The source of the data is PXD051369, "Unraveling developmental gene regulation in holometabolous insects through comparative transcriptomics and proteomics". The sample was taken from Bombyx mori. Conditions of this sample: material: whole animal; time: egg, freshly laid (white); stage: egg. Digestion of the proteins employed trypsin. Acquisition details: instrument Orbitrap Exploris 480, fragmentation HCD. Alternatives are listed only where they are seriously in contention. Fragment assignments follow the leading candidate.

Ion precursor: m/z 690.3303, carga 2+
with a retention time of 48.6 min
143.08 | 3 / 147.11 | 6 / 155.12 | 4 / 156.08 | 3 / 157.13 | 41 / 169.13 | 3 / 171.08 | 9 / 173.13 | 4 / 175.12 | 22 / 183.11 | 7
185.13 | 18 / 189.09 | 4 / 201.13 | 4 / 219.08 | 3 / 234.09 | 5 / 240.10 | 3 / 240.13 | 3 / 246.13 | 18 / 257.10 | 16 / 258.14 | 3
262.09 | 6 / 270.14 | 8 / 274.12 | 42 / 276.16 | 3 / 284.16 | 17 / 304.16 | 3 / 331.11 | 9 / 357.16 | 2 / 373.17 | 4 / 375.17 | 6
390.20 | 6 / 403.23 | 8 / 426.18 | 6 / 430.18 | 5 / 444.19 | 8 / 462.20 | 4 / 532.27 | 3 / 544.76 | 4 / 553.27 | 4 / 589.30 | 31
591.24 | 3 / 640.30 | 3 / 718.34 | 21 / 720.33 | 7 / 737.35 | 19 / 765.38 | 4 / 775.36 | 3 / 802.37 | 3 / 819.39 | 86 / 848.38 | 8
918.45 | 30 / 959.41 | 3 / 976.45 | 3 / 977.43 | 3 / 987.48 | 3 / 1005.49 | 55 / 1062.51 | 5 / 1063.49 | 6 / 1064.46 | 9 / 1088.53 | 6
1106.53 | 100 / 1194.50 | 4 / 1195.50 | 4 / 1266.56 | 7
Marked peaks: y10 1106.53; y7 819.39; y9 1005.49; b2 274.12; y5 589.30; y8 918.45; y1 175.12; y6 718.34; a2 246.13; int TS-H2O 171.08; b8 848.38; y3 403.23; b4-H2O 444.19; y11 1266.56; int VT-H2O 183.11; y10-H2O 1088.53; int C[+57.0215]T 262.09; b3 375.17; int C[+57.0215]T-CO 234.09; int VT 201.13; b4 462.20; y10-H2O^2+ 544.76; int VT-CO 173.13; int TS 189.09; b9 977.43; y9-H2O 987.48; b9-H2O 959.41; y2 304.16; y4 532.27; y7-NH3 802.37; b3-H2O 357.16
Best match: LC[+57.0215]TSVTEGEVER [0.99]
Modifications: carbamidomethylation on C2
Calculated monoisotopic mass: 1378.6398 Da
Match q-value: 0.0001
Protein match: Mitochondrial-processing peptidase subunit beta (A0A8R2GE06)
Organism: Bombyx mori
Observed mass: 1378.646 Da
Residues the ladder does not order: none